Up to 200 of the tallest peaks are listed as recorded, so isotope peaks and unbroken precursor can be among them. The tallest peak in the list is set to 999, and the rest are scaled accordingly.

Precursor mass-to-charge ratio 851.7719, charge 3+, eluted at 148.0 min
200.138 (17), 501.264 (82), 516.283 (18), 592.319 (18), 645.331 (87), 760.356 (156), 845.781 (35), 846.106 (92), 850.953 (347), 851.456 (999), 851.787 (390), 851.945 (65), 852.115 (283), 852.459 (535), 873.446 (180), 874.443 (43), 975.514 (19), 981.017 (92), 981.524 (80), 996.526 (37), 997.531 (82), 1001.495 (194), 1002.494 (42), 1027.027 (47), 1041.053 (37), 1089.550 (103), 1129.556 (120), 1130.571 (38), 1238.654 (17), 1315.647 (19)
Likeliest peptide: TAAKEPVKNADLWQQLDEQVNR
How sure: 0.90
Mods: none
Elemental formula: C110H177N33O37
Cleavages seen: 8 of 21
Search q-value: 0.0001
Protein match: Ribonuclease HI (rnhA, Q88FF5)
Location: 92-113
Protein's organism: Pseudomonas putida
Order not fixed by the main ion series: T1-E5, P6-L12, Q19-R22
Explained peaks: 200.138: int. AK; 501.264: b(5); 516.283: y(4); 645.331: y(5); 760.356: y(6); 845.781: parent-H2O+++; 846.106: parent-NH3+++; 873.446: y(7); 874.443: y(7) M+1; 1001.495: y(8); 1002.494: y(8) M+1; 1027.027: y(17)++; 1129.556: y(9); 1238.654: b(12); 1315.647: y(10)

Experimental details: The sample comes from Pseudomonas putida KT2440. Experimental condition: strain: PaW85 (KT2440 isogenic); material: whole cells; genotype: rluA deletion; medium: M9 glucose + casamino acids; time: mid-log phase. The proteins had been digested by trypsin. MS used: LTQ Orbitrap XL.